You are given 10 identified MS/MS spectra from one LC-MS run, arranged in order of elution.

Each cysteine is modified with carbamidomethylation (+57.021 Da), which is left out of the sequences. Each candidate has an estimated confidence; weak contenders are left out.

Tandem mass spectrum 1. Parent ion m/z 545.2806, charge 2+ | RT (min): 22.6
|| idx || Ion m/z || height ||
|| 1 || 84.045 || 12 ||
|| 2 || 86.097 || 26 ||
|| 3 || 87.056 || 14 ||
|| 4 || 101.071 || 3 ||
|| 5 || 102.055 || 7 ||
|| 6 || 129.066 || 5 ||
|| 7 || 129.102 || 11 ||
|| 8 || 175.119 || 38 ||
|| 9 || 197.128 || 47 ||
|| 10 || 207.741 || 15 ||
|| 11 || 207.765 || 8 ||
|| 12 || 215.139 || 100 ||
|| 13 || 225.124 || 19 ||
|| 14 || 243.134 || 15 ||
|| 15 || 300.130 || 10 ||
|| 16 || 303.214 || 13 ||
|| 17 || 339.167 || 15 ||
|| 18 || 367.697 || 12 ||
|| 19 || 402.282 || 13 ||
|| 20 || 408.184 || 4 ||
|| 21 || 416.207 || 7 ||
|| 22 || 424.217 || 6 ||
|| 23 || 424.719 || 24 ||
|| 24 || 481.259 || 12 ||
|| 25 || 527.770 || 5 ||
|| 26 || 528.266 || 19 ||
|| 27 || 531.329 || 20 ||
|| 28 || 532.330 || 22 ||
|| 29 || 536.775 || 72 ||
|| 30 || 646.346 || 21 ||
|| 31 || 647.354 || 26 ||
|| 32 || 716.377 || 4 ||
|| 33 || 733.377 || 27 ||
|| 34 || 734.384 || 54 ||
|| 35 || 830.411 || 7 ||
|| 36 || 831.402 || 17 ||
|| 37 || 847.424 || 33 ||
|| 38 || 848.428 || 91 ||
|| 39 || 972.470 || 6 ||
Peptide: ELNSDEVKR
Reliability: 0.99
Fragment assignments:
ion	m/z
imm(E-H2O)	84.05
imm(L/I)	86.10
imm(N)	87.06
a1	102.06
y1	175.12
a2	215.14
b2-H2O	225.12
b2	243.13
y2	303.21
b3-H2O	339.17
y3	402.28
y7 2+	424.22
y4	531.33
y5	646.35
y6	733.38
y7	847.42

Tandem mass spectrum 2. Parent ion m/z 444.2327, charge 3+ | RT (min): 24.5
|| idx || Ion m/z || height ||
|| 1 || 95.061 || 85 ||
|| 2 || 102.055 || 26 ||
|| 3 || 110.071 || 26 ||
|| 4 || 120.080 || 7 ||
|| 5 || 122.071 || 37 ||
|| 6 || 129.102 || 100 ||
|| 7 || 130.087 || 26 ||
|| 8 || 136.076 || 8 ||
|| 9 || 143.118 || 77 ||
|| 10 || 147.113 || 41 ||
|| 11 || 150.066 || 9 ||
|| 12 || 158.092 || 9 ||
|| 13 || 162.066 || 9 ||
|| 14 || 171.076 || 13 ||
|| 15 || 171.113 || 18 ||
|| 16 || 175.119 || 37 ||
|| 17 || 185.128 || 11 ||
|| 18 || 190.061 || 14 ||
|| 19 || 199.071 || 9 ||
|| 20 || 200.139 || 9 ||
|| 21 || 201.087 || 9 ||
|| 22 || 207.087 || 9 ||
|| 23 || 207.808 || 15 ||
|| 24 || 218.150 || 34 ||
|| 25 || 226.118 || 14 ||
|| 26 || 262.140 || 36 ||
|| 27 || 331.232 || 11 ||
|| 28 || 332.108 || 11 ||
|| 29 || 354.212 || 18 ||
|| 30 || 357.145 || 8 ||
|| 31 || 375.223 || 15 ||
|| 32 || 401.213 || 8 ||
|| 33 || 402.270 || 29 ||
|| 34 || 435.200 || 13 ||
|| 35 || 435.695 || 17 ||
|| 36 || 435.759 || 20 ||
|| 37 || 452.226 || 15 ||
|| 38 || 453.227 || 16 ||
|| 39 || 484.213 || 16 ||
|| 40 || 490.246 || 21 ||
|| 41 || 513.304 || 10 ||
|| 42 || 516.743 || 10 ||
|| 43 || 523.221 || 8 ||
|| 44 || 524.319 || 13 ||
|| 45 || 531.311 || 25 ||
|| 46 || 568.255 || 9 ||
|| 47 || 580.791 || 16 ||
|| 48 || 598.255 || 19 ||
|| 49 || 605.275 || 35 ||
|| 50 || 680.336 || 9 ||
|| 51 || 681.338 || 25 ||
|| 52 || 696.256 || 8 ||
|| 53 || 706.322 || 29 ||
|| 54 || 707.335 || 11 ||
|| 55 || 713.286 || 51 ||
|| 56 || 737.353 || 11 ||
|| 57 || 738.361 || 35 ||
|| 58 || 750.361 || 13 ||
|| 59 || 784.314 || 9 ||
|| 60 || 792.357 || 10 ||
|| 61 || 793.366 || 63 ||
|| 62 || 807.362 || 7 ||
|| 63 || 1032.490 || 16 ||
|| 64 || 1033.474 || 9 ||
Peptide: AVKPGATTDDIDK
Reliability: 0.99
Fragment assignments:
ion	m/z
y1-H2O	129.10
y1-NH3	130.09
a2	143.12
y1	147.11
b2	171.11
internal PGA	226.12
y2	262.14
internal TDD	332.11
internal KPGA	354.21
y3	375.22
y4	490.25
y10 2+	516.74
b6	524.32
y11 2+	580.79
y5	605.28
y6	706.32
y7	807.36
y10	1032.49

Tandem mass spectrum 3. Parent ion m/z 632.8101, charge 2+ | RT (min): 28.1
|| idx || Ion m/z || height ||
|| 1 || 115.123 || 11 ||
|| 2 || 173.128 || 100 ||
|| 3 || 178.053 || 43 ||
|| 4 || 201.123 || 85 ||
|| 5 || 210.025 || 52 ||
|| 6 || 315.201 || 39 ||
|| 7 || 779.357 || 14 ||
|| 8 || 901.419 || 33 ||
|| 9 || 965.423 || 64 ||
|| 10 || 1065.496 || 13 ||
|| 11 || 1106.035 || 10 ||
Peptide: SLVGESM(ox)TEPAK
Reliability: 0.90
Fragment assignments:
ion	m/z
a2	173.13
b2	201.12
y3	315.20
y7	779.36
y9	965.42

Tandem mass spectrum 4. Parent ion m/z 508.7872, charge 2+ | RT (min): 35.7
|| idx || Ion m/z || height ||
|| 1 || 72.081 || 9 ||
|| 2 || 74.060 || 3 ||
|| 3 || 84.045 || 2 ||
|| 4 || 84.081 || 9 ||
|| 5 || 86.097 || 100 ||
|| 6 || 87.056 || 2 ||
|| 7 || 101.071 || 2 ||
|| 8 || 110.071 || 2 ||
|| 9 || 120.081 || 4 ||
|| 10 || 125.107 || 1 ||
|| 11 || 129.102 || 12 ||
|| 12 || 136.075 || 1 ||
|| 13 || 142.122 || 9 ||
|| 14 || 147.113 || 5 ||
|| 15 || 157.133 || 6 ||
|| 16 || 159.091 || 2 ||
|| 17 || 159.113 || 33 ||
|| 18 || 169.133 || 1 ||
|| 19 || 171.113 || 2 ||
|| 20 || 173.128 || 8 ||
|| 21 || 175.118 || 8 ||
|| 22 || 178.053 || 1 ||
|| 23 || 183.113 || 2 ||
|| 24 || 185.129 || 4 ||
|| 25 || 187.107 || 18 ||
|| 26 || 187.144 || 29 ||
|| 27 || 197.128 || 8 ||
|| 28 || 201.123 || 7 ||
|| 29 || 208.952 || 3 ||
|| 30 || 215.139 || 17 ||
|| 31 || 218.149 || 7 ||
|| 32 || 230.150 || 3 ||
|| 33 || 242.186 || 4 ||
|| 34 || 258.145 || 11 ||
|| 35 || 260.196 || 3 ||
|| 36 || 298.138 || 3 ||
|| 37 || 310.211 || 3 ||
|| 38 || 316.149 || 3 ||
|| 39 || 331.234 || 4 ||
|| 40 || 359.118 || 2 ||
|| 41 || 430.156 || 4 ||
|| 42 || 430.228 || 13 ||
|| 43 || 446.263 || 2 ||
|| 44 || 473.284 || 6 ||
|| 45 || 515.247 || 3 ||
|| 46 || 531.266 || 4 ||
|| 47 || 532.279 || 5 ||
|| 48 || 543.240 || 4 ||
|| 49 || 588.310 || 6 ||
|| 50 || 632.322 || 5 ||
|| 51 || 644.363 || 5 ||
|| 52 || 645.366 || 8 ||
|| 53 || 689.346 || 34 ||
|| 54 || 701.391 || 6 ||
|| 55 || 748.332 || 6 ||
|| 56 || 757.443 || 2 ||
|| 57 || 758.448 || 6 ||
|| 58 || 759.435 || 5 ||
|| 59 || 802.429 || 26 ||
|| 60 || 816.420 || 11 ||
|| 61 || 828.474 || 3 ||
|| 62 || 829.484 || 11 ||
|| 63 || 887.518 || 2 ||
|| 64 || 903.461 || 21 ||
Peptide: ITIGGEDALK
Reliability: 0.99
Fragment assignments:
ion	m/z
imm(T)	74.06
imm(E-H2O)	84.05
imm(K-NH3)	84.08
imm(L/I)	86.10
y1-H2O	129.10
y1	147.11
internal AL-CO	157.13
internal IG	171.11
internal AL	185.13
a2	187.14
b2-H2O	197.13
b2	215.14
y2-H2O	242.19
y2	260.20
b3-H2O	310.21
y3	331.23
internal GGED	359.12
y4	446.26
y6	632.32
y7	689.35
y8	802.43
Probable co-eluting peptide: SVALLTPDAK (2+), giving b2 187.11, y2 218.15, b3 258.15, y4 430.23, y6 644.36, y7 757.44

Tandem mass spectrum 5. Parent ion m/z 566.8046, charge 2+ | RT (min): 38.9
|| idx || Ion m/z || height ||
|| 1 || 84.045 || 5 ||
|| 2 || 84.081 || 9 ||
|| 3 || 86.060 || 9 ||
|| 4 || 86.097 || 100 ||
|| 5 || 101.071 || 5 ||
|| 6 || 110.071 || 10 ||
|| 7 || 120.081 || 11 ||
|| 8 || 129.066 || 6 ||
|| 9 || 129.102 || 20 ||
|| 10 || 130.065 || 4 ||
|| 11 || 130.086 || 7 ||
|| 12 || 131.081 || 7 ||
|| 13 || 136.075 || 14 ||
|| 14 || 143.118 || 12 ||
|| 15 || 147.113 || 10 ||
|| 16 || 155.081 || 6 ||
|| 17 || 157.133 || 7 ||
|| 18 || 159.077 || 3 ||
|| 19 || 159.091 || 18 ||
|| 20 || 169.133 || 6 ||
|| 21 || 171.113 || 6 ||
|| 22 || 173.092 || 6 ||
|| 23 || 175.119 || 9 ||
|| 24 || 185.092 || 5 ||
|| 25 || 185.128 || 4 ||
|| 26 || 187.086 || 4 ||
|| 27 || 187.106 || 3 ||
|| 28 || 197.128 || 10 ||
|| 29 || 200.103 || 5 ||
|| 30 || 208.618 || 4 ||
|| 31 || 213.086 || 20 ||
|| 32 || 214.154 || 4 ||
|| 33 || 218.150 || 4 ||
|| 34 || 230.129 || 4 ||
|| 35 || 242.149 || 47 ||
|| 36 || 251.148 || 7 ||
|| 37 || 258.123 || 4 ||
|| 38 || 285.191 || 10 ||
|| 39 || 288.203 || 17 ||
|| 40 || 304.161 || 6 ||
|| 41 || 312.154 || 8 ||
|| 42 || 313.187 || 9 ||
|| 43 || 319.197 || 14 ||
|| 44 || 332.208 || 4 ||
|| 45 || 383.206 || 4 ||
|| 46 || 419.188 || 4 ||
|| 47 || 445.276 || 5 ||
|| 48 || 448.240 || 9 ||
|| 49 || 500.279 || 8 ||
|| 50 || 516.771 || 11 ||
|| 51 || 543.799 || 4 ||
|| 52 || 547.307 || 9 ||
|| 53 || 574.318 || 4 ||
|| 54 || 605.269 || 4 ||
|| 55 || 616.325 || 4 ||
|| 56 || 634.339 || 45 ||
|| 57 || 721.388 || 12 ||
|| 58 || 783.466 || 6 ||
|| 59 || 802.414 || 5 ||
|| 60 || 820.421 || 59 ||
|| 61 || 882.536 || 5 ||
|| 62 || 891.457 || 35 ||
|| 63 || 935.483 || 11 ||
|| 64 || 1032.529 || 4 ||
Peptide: AGLAWSVETAK
Reliability: 0.99
Fragment assignments:
ion	m/z
imm(E-H2O)	84.05
imm(K-NH3)	84.08
imm(L/I)	86.10
a2	101.07
b2	129.07
y1-H2O	129.10
y1-NH3	130.09
internal GL-CO	143.12
y1	147.11
internal TA-H2O	155.08
internal LA-CO	157.13
imm(W)	159.09
internal GL	171.11
internal TA	173.09
internal LA	185.13
internal SV	187.11
a3	214.15
y2	218.15
internal AW-CO	230.13
b3	242.15
internal AW	258.12
a4	285.19
b4	313.19
y3	319.20
y4	448.24
y5	547.31
y6-H2O	616.33
y6	634.34
y7-H2O	802.41
y7	820.42
y8	891.46
Probable co-eluting peptide: VPDVFEAQVK (2+), giving b2 197.13, b3 312.15, y4 445.28, y5 574.32, y6 721.39, y8 935.48, y9 1032.53

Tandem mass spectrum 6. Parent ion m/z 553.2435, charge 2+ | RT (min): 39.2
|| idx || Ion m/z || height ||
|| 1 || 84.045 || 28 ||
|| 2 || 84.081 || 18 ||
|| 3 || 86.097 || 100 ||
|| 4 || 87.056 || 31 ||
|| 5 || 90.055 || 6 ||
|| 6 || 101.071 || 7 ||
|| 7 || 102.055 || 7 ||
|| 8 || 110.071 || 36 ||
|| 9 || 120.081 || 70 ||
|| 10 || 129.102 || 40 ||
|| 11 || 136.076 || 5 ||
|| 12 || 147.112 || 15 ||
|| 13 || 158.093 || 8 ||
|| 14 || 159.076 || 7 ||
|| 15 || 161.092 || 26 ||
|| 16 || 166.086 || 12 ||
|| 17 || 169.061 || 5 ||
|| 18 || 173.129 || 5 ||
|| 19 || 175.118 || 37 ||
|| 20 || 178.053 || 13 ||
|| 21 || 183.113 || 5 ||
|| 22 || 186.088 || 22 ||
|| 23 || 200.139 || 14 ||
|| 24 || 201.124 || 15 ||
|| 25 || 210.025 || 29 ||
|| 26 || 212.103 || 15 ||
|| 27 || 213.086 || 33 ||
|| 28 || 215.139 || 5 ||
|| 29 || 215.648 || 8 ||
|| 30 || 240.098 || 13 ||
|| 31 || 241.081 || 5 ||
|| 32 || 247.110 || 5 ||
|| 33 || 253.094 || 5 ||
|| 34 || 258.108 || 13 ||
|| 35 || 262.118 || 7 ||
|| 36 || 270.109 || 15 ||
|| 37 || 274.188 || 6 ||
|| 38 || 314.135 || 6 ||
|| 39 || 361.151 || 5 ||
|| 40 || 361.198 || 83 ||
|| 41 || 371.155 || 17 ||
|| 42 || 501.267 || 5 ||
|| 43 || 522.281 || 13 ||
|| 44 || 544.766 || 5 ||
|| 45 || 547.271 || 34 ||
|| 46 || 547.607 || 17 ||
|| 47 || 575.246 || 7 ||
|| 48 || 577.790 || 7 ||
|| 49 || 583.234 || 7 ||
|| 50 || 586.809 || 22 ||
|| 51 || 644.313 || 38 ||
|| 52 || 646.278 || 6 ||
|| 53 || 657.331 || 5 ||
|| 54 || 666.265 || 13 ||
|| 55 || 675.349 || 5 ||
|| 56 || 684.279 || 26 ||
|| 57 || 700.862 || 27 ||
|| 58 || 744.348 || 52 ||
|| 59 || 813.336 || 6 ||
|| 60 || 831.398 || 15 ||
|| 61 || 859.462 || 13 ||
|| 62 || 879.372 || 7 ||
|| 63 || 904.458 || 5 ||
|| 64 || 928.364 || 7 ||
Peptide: TGPDPDTFNAA
Reliability: 0.99
Fragment assignments:
ion	m/z
imm(N)	87.06
y1	90.06
imm(F)	120.08
b2	159.08
y2	161.09
y3-NH3	258.11
b4	371.16
b6	583.23
b7	684.28
b8-H2O	813.34
b9-NH3	928.36

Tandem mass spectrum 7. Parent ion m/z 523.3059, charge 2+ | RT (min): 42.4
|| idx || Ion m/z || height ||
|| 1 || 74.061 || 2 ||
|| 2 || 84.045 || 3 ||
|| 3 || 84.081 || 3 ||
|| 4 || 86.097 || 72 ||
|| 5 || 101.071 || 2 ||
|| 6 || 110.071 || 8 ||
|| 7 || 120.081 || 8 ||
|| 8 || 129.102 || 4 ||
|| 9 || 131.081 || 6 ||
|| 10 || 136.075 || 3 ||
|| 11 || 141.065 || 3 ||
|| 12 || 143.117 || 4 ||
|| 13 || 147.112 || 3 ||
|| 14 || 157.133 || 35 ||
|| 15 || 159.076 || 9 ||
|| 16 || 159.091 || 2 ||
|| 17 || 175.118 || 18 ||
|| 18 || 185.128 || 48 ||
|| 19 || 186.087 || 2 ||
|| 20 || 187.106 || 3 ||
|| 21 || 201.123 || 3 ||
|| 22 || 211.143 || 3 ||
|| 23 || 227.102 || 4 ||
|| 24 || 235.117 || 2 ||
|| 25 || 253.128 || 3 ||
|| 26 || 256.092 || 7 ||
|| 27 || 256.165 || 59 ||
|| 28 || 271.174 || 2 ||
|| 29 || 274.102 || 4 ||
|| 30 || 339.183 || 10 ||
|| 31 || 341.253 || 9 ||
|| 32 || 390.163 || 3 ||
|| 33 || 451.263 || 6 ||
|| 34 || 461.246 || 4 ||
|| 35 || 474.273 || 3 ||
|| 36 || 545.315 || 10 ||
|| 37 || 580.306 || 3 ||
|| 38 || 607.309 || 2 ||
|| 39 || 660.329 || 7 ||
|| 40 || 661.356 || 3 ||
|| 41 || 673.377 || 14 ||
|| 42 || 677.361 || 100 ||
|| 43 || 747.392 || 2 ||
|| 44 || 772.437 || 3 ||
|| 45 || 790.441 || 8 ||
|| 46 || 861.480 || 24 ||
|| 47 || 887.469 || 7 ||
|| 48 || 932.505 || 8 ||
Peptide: LAAIPEYLR
Reliability: 0.99
Fragment assignments:
ion	m/z
imm(E-H2O)	84.05
imm(L/I)	86.10
imm(Y)	136.08
a2	157.13
y1	175.12
b2	185.13
internal IP	211.14
internal PE	227.10
b3	256.17
y2-NH3	271.17
y5 2+	339.18
internal PEY	390.16
y3	451.26
y4	580.31
y5-NH3	660.33
y5	677.36
y6-H2O	772.44
y6	790.44
y7	861.48
Probable co-eluting peptide: GTDVQAWIR (2+), giving b2 159.08, b3 274.10, y4 545.32, y5 673.38, y7 887.47

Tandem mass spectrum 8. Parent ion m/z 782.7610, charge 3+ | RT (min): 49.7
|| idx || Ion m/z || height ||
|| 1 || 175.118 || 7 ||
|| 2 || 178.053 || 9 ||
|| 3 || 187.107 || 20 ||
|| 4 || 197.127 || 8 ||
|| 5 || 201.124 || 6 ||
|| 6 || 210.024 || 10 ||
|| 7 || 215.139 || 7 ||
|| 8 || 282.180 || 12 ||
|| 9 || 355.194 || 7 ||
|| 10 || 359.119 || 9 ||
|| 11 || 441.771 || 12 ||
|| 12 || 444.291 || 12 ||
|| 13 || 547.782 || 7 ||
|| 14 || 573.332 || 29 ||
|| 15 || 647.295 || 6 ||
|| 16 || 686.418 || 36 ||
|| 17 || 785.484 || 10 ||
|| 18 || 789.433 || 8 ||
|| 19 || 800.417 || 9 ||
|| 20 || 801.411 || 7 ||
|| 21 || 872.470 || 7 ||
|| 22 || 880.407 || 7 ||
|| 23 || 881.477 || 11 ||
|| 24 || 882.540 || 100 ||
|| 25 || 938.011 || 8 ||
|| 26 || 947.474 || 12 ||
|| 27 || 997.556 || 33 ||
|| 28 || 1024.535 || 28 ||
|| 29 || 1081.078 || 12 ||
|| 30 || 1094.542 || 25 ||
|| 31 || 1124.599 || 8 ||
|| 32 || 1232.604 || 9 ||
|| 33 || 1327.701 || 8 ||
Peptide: VSLTANPSHLETVDPVLEGIVR
Reliability: 0.90
Fragment assignments:
ion	m/z
y1	175.12
b2	187.11
internal PV	197.13
internal SL	201.12
internal LT	215.14
b3-H2O	282.18
y8 2+	441.77
y4	444.29
y5	573.33
y6	686.42
y7	785.48
y16-NH3 2+	872.47
y8	882.54
y9	997.56
Probable co-eluting peptide: DGDAIFFGHGFNIR (2+), giving b4 359.12, y7 800.42, y8 947.47, y9 1094.54

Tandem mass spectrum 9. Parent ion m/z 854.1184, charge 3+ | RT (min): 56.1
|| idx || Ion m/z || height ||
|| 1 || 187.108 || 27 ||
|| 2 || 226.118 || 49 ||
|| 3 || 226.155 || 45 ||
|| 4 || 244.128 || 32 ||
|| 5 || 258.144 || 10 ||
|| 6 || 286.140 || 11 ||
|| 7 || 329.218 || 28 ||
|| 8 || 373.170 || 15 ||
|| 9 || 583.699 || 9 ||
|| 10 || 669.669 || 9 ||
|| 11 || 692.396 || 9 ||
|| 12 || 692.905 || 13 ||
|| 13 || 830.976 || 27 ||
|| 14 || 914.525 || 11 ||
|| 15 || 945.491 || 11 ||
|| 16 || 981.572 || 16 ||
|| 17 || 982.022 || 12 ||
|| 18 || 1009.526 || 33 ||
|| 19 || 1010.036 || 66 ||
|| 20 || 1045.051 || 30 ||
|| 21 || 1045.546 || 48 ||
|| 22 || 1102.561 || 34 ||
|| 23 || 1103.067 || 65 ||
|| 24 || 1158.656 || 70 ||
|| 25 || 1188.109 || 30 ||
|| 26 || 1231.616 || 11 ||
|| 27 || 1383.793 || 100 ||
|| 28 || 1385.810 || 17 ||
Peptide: VSGLDAGADDYLPKPFALEELLAR
Reliability: 0.90
Fragment assignments:
ion	m/z
b2	187.11
b3-H2O	226.12
internal PK	226.16
b3	244.13
internal SGL	258.14
internal GLD	286.14
internal SGLD	373.17
y12 2+	692.40
y8	914.53
y16 2+	945.49
y18 2+	1009.53
y18 2+ isotope	1010.04
y19 2+	1045.05
y19 2+ isotope	1045.55
y20 2+	1102.56
y20 2+ isotope	1103.07
y10	1158.66
y12	1383.79

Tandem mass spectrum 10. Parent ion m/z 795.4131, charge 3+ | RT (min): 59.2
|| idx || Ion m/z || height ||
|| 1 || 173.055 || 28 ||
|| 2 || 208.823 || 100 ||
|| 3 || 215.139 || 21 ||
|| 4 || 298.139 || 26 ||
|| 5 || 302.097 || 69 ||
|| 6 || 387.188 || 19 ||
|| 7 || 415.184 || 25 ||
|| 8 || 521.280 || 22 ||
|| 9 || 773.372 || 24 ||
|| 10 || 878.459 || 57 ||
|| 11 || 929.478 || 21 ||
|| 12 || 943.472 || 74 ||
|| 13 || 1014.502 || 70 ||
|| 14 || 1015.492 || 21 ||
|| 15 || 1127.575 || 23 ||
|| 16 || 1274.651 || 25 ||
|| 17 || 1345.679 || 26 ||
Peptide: GDEILTPEALAFLAGLHDAFAGR
Reliability: 0.99
Fragment assignments:
ion	m/z
b2	173.06
internal LT	215.14
internal PEA	298.14
b3	302.10
y7 2+	387.19
b4	415.18
y5	521.28
y7	773.37
y17 2+	878.46
y9	943.47
y10	1014.50
y11	1127.58
y12	1274.65
y13	1345.68

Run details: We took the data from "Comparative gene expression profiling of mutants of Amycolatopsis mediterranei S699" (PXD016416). Sample: Amycolatopsis mediterranei S699. Sample conditions: material: cells. Enzyme used for proteolysis: trypsin. Spectra were acquired on Q Exactive.